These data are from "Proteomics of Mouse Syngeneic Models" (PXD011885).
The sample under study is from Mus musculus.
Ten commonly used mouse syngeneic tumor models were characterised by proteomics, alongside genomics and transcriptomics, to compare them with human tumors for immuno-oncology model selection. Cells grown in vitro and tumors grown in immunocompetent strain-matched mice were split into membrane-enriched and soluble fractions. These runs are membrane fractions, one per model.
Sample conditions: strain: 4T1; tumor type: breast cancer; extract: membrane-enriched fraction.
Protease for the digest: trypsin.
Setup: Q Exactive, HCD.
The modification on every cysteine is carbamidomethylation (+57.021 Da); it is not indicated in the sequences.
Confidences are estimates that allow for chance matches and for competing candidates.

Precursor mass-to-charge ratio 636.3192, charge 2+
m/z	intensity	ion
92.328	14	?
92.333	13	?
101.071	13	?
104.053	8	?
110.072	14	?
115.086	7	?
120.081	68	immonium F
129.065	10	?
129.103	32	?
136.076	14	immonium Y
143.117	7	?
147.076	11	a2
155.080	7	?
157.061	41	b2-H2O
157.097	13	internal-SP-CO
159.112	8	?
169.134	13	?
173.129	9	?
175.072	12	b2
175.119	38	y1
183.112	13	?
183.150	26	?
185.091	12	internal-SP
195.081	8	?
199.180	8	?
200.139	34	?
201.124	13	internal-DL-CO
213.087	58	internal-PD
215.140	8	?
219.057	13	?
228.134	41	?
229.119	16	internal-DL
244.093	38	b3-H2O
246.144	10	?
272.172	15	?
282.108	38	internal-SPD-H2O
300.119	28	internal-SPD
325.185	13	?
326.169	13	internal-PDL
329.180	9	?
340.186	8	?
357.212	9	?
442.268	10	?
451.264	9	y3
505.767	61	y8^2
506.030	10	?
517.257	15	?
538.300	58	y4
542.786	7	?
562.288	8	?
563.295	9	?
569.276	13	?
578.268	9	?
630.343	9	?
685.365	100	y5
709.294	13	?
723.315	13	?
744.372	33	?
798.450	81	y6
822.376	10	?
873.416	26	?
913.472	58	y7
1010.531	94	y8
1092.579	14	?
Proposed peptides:
- SSSPDLFSYIR | 0.99
PTMs: none; Elemental formula: C57H86N14O19; Calculated mass: 1270.6194 Da; Error: +3.5 ppm; Explained intensity: 61%; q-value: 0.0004; Protein: Amino acid transporter heavy chain SLC3A2 (Slc3a2, P10852); Position in protein: 438-448; Protein's organism: Mus musculus; Peptide ends: one end was not made by the enzyme